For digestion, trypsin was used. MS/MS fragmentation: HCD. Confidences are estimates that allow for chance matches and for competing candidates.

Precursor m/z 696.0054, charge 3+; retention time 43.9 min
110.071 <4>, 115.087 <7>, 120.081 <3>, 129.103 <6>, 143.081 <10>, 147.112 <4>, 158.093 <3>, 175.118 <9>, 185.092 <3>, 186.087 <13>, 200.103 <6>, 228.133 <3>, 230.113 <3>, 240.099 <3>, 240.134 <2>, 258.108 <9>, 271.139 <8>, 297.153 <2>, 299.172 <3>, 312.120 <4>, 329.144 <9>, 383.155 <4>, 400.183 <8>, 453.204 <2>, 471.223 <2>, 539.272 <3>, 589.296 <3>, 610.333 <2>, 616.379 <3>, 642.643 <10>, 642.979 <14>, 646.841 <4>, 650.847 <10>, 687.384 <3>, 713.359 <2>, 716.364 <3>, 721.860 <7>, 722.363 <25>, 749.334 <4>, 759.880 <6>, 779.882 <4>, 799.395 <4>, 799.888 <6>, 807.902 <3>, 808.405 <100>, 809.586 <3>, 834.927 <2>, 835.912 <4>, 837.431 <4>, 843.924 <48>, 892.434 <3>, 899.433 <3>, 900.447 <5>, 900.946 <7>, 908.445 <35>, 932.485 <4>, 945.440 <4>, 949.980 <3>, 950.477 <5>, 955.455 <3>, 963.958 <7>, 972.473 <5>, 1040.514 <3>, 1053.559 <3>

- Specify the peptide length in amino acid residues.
  Peptide length = 19 residues.

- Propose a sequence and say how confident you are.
  AAQEAPSMPRDNMASLIQR (probable, 90%)

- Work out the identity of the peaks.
  a2 115.087
b2 143.081
y1-NH3 158.093
y1 175.118
int(PS) 185.092
int(AQ) 200.103
int(QE-CO) 230.113
int(QE-H2O) 240.099
int(QE) 258.108
b3 271.139
int(AQE) 329.144
b4-NH3 383.155
b4 400.183
b5-H2O 453.204
b5 471.223
y5 616.379
y11++ 650.847
y12++ 716.364
y13++ 759.880
y14-H2O++ 799.395
y14-NH3++ 799.888
y14++ 808.405
y15-H2O++ 834.927
y15++ 843.924
b17++ 892.434
y16-H2O++ 899.433
y16++ 908.445
y17-NH3++ 963.958
y17++ 972.473

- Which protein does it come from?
  2-aminoethanethiol dioxygenase (Ado, A0AA74KTB8, Mus musculus), residues 20 to 38.

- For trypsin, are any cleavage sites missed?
  The count is 1, after R10.